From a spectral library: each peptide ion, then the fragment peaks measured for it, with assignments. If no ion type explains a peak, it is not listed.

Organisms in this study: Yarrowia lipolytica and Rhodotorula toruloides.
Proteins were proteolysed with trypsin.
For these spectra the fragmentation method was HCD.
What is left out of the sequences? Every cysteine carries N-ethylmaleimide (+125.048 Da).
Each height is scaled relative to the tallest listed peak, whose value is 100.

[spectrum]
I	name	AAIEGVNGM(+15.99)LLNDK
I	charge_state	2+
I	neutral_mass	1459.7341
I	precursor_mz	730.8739
376.184 : 100 [y3]
1076.525 : 77 [y10]
920.447 : 60 [y8]
1205.587 : 39 [y11]
712.350 : 35 [b8]
806.418 : 28 [y7]
147.111 : 25 [y1]
1012.532 : 24 [y10-CH4SO]
129.102 : 24 [y1-H2O]
256.162 : 19 [b3]
Confidence: confident, 99%

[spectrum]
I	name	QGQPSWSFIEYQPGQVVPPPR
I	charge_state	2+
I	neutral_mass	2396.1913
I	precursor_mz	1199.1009
466.276 : 100 [y4]
946.544 : 66 [y9]
1190.096 : 46 [prec-H2O^2+]
1366.708 : 30 [y12]
1237.664 : 24 [y11]
1713.888 : 19 [y15]
1074.602 : 17 [y10]
1479.795 : 16 [y13]
1042.531 : 12 [y18^2+]
314.145 : 11 [b3]
565.344 : 11 [y5]
1451.653 : 10 [b12]
1626.865 : 9 [y14]
369.224 : 7 [y3]
297.119 : 6 [b3-NH3]
718.356 : 6 [internal PSWSFI]
1323.602 : 5 [b11]
1931.919 : 5 [b17]
1031.501 : 5 [b9]
1014.472 : 5 [b9-NH3]
1160.532 : 5 [b10]
684.313 : 4 [b6]
1097.559 : 4 [y19-H2O^2+]
481.205 : 4 [b5-NH3]
353.162 : 3 [internal PSW-H2O]
664.406 : 3 [y6]
754.314 : 3 [b7-NH3]
666.298 : 3 [b6-H2O]
1433.642 : 3 [b12-H2O]
296.135 : 3 [b3-H2O]
272.171 : 3 [y2]
159.091 : 3 [imm. W]
458.201 : 3 [internal PSWS]
605.272 : 3 [internal PSWSF]
371.171 : 2 [internal PSW]
186.086 : 2 [b2]
175.119 : 2 [y1]
Confidence: confident, 99%

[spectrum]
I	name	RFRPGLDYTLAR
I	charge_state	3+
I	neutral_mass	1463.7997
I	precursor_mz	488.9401
421.735 : 100 [b7^2+]
483.265 : 71 [prec-NH3^3+]
623.350 : 55 [y5]
645.851 : 51 [b11^2+]
175.118 : 44 [y1]
610.333 : 38 [b10^2+]
553.790 : 26 [b9^2+]
654.858 : 25 [y11^2+]
482.936 : 21 [prec-H2O^3+]
597.326 : 21 [b5-NH3]
738.379 : 18 [y6]
596.336 : 16 [b5-H2O]
825.438 : 15 [b7-NH3]
136.075 : 14 [imm. Y]
503.272 : 13 [b8^2+]
443.250 : 11 [b3-NH3]
1005.535 : 10 [b8]
230.642 : 10 [b3^2+]
359.240 : 10 [y3]
158.092 : 10 [y1-NH3]
710.403 : 8 [b6-NH3]
544.788 : 7 [b9-H2O^2+]
229.129 : 6 [y2-NH3]
120.081 : 5 [imm. F]
601.818 : 4 [b10-NH3^2+]
112.086 : 4 [imm. R-NH3]
413.223 : 4 [b7-NH3^2+]
637.340 : 4 [b11-NH3^2+]
581.324 : 4 [y10^2+]
401.228 : 3 [internal FRP]
307.679 : 3 [b5^2+]
Confidence: confident, 99%

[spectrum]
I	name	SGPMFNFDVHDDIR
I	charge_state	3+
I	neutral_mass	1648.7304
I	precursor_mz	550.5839
502.566 : 100 [y12^3+]
639.299 : 63 [y10^2+]
288.202 : 60 [y2]
704.819 : 39 [y11^2+]
377.695 : 27 [y6^2+]
175.118 : 26 [y1]
565.764 : 22 [y9^2+]
655.314 : 17 [y5]
753.340 : 14 [y12^2+]
242.113 : 14 [b3]
869.413 : 14 [y7]
201.105 : 14 [internal PM-CO]
518.257 : 13 [y4]
752.307 : 12 [internal PMFNFD]
754.383 : 11 [y6]
120.080 : 11 [imm. F]
1016.485 : 11 [y8]
508.743 : 11 [y8^2+]
229.100 : 10 [internal PM]
328.162 : 9 [y5^2+]
110.070 : 9 [imm. H]
521.573 : 8 [y13^3+]
262.118 : 8 [internal FN]
145.060 : 6 [b2]
155.080 : 6 [internal GP]
373.154 : 6 [b4]
127.086 : 6 [internal GP-CO]
117.065 : 5 [a2]
1130.518 : 5 [y9]
403.233 : 5 [y3]
467.189 : 5 [internal DVHD]
524.214 : 3 [internal FNFD]
234.123 : 3 [internal FN-CO]
630.299 : 3 [y10-H2O^2+]
369.181 : 3 [y6-NH3^2+]
Confidence: confident, 99%